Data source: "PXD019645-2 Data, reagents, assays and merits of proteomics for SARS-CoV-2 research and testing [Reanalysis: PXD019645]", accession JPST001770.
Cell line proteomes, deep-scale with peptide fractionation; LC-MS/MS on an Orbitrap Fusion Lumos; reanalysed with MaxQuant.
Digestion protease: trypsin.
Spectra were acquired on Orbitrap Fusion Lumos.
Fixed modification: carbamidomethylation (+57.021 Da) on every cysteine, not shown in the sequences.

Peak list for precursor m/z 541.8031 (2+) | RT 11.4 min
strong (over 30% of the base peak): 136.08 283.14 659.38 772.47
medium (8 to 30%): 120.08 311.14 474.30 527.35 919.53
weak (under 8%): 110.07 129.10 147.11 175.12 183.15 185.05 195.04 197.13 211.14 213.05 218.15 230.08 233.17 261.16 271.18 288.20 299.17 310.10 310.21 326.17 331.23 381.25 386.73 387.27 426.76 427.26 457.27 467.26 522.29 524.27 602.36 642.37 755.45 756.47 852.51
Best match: YFLGQSVLR
Probability: 0.99
Modifications: none | Elemental formula: C51H79N13O13 | Calculated mass: 1081.5920 Da | Mass error: -0.4 ppm | Matched intensity: 85% | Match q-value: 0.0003 | Observed mass: 1081.592 Da | Residues whose order the peaks leave open: none
Peak identities: 175.12 -> y1, 288.20 -> y2, 387.27 -> y3, 474.30 -> y4, 602.36 -> y5, 659.38 -> y6, 772.47 -> y7, 386.73 -> y7^2, 919.53 -> y8, 311.14 -> b2, 271.18 -> y2-NH3, 457.27 -> y4-NH3, 283.14 -> a2, 233.17 -> FL-CO internal, 261.16 -> FL internal, 299.17 -> LGQ internal, 120.08 -> imm. F, 136.08 -> imm. Y